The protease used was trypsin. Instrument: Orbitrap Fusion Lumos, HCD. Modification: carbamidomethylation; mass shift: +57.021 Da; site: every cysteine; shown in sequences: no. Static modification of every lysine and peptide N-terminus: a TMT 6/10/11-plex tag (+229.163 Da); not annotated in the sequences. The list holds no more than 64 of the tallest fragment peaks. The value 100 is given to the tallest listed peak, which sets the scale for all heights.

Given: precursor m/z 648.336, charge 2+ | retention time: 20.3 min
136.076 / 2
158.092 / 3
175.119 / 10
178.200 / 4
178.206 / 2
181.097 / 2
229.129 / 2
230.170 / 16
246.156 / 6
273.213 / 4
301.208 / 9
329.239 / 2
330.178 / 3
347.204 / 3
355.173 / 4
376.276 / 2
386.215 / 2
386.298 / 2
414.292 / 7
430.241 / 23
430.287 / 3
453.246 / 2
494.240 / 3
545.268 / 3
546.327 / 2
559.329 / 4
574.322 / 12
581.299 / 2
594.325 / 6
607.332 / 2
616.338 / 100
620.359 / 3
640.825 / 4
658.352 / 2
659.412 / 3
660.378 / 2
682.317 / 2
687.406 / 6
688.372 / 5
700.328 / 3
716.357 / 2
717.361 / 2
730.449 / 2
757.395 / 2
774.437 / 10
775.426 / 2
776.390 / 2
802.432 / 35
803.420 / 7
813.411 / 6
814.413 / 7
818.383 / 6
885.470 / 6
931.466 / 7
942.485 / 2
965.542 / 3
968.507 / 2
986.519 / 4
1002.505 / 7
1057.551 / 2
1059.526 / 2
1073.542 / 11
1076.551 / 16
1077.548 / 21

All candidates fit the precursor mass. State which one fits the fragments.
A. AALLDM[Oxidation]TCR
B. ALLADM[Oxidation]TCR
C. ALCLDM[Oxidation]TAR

Best fit: C
Matched b and y ions per candidate: 2 for A, 3 for B and 9 for C.

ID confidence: 0.99
Marked peaks:
ion	m/z
y1-NH3	158.092
y1	175.119
y2-NH3	229.129
whole tag	230.170
y2	246.156
a1	273.213
b1	301.208
y3-NH3	330.178
y3	347.204
a2	386.298
b2	414.292
y4-CH4SO	430.241
y4	494.240
y5-CH4SO	545.268
a3	546.327
b3	574.322
precursor-CH4SO++	616.338
y6-CH4SO	658.352
a4	659.412
b4	687.406
a5	774.437
b5	802.432
y7-CH4SO	818.383
b6-CH4SO	885.470
b6-H2O	931.466
b7-CH4SO	986.519
b8-CH4SO	1057.551